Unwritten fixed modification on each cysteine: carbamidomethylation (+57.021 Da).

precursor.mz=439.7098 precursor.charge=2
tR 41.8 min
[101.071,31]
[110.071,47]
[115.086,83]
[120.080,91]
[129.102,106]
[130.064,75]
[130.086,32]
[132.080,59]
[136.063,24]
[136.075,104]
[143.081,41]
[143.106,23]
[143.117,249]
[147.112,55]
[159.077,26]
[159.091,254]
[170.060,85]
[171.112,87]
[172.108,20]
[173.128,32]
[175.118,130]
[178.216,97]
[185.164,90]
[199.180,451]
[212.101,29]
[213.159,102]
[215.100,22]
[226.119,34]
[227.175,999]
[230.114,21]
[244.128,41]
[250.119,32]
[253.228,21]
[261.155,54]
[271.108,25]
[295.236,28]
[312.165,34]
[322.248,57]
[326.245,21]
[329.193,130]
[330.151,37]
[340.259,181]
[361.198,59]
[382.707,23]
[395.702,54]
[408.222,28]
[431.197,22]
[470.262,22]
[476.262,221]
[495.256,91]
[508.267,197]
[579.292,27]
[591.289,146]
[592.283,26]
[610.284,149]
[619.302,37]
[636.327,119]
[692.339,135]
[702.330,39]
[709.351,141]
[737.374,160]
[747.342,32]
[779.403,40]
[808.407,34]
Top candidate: WTDFPGR, probability 99%
PTMs: none
Bonds covered: 5 of 6
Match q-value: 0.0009
From protein: Mitochondrial import inner membrane translocase subunit Tim29 (TIMM29, Q9BSF4)
Location: 156-162
Species: Homo sapiens
Residues the ladder does not order: P5-G6
Matched peaks:
[101.071,31] <?>
[110.071,47] <?>
[115.086,83] <?>
[120.080,91] <imm F>
[129.102,106] <?>
[130.064,75] <?>
[130.086,32] <?>
[132.080,59] <?>
[136.063,24] <?>
[136.075,104] <?>
[143.081,41] <?>
[143.106,23] <?>
[143.117,249] <?>
[147.112,55] <?>
[159.077,26] <?>
[159.091,254] <imm W>
[170.060,85] <?>
[171.112,87] <?>
[172.108,20] <?>
[173.128,32] <?>
[175.118,130] <y1>
[178.216,97] <?>
[185.164,90] <?>
[199.180,451] <?>
[212.101,29] <?>
[213.159,102] <?>
[215.100,22] <?>
[226.119,34] <?>
[227.175,999] <?>
[230.114,21] <?>
[244.128,41] <?>
[250.119,32] <?>
[253.228,21] <?>
[261.155,54] <?>
[271.108,25] <?>
[295.236,28] <?>
[312.165,34] <y3-NH3>
[322.248,57] <?>
[326.245,21] <?>
[329.193,130] <y3>
[330.151,37] <?>
[340.259,181] <?>
[361.198,59] <?>
[382.707,23] <?>
[395.702,54] <?>
[408.222,28] <?>
[431.197,22] <prec-NH3++>
[470.262,22] <?>
[476.262,221] <y4>
[495.256,91] <?>
[508.267,197] <?>
[579.292,27] <?>
[591.289,146] <y5>
[592.283,26] <?>
[610.284,149] <?>
[619.302,37] <?>
[636.327,119] <?>
[692.339,135] <y6>
[702.330,39] <?>
[709.351,141] <?>
[737.374,160] <?>
[747.342,32] <?>
[779.403,40] <?>
[808.407,34] <?>
Probably mixed in: AATQFWR/2 at m/z 440.23, with 143.081: b2; 244.128: b3; 361.198: y2; 508.267: y3; 636.327: y4; 737.374: y5; 808.407: y6

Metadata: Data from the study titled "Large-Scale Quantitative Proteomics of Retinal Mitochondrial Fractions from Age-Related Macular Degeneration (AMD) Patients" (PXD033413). Material from Homo sapiens was analysed. Experimental condition: material: retinal pigment epithelium, organelle-enriched fraction; clinical group: early AMD (Minnesota Grading System stage 2). Digestion was done with trypsin. Note that the instrument was Orbitrap Fusion Lumos.